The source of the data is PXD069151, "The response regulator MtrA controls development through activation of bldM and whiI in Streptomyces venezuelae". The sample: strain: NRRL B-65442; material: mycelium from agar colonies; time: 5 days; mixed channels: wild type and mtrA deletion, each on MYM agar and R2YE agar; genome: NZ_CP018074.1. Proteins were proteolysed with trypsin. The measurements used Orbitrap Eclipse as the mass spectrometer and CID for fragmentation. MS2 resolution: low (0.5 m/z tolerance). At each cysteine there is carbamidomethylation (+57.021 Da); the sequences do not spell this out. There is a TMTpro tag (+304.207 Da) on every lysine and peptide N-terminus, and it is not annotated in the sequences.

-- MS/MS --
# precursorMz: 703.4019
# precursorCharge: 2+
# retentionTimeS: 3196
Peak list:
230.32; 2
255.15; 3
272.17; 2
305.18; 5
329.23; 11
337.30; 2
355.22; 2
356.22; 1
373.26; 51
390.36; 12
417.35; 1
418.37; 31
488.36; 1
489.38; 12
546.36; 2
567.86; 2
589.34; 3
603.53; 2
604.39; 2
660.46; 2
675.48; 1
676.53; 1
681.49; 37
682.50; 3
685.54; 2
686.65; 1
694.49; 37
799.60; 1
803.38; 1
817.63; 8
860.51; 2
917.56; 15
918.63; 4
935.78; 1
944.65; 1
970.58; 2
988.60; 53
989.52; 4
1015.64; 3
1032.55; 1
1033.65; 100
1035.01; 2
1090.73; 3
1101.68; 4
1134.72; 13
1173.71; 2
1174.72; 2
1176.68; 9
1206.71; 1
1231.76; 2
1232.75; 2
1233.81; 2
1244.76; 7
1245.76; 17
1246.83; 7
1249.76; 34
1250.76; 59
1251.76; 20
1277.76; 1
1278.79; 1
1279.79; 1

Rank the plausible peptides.
IAGGTITDTPR (99%)

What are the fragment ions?
y3 = 373.26 | y4 = 488.36 | y5 = 589.34 | y8 = 860.51 | y9 = 917.56 | y10 = 988.60 | b1 = 418.37 | b2 = 489.38 | b3 = 546.36 | b4 = 603.53 | b6 = 817.63 | b7 = 918.63 | b8 = 1033.65 | b9 = 1134.72 | b10 = 1231.76 | y2-NH3 = 255.15 | y6-NH3 = 685.54 | b6-H2O = 799.60 | b8-H2O = 1015.64 | a1 = 390.36 | precursor-H2O++ = 694.49 | y10 isotope = 989.52

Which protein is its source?
beta-N-acetylhexosaminidase (DEJ46_25595, A0A5P2AWP5), residues 176 to 186.